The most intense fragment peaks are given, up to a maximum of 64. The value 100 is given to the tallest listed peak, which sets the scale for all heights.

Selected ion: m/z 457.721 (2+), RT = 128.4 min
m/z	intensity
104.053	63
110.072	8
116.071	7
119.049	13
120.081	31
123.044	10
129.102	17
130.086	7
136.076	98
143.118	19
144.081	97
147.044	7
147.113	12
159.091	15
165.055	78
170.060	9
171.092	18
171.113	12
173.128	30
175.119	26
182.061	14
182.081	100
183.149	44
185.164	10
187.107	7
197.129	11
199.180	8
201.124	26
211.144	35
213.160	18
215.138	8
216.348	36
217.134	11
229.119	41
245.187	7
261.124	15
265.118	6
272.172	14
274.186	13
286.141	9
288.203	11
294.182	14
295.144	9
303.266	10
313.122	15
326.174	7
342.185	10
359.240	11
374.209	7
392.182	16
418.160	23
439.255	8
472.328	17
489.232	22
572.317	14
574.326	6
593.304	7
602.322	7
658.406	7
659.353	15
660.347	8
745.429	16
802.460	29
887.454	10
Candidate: VEYPIMY
How sure: 95%
Also possible: -
Modifications: none
Molecular formula: C44H63N7O12S
Calculated monoisotopic mass: 913.4255 Da
Matched intensity: 31%
Protein match: Glutathione S-transferase 3, mitochondrial (MGST3, O14880)
Position in protein: 38-44
Taxon: Homo sapiens
Measured neutral mass: 913.427 Da
Peptide ends: one end was not made by the enzyme
Residues the ladder does not order: V1-E2
Matched peaks: 104.053 [imm M]; 136.076 [imm Y]; 182.081 [y1]; 201.124 [a2]; 229.119 [b2]; 313.122 [y2]; 342.185 [internal-PIM]; 374.209 [internal-YPI]; 392.182 [b3]; 489.232 [b4]; 574.326 [a5]; 602.322 [b5]

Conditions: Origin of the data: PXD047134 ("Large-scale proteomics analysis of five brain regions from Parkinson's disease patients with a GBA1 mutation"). Organism: Homo sapiens. Sample details: material: brain tissue; clinical group: control. Digestion protease: trypsin. The spectra come from Q Exactive HF, and fragmentation was by HCD.